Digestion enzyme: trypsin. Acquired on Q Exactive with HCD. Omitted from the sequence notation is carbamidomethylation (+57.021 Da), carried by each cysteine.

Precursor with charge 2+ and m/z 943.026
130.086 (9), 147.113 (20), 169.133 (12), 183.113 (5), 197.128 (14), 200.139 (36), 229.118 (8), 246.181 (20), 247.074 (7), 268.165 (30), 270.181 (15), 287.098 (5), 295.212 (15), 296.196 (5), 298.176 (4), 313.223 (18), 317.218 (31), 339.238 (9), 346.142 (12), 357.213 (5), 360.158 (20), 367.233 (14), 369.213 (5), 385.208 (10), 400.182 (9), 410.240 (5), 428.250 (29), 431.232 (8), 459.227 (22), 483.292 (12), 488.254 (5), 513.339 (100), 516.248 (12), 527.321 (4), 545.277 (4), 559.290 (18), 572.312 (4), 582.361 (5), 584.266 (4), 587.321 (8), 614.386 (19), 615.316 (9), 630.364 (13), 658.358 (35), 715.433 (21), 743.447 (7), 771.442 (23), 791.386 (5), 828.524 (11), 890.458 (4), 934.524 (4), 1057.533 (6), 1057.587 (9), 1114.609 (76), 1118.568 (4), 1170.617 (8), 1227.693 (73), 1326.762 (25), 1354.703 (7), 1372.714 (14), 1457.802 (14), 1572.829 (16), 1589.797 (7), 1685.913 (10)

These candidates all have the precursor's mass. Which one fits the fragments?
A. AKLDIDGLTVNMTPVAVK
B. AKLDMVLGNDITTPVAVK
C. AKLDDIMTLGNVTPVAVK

B = AKLDMVLGNDITTPVAVK. Match counts for b and y ions: 12 for A, 23 for B and 12 for C.

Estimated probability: 99%
Peak assignments: y1-NH3 130.09, y1 147.11, PV-CO internal 169.13, b2-NH3 183.11, PV internal 197.13, b2 200.14, LD internal 229.12, y2 246.18, DM internal 247.07, PVA internal 268.17, VLG internal 270.18, GND internal 287.10, b3-H2O 295.21, b3-NH3 296.20, TPV internal 298.18, b3 313.22, y3 317.22, DMV internal 346.14, KLD internal 357.21, LDM internal 360.16, PVAV internal 367.23, TPVA internal 369.21, LGND internal 400.18, b4-H2O 410.24, b4 428.25, LDMV internal 459.23, KLDM internal 488.25, y5 513.34, b5 559.29, y6 614.39, a6 630.36, b6 658.36, y7 715.43, a7 743.45, b7 771.44, y8 828.52, b10 1057.53, y10 1057.59, y11 1114.61, b11 1170.62, y12 1227.69, y13 1326.76, b13-H2O 1354.70, b13 1372.71, y14 1457.80, y15 1572.83, y16 1685.91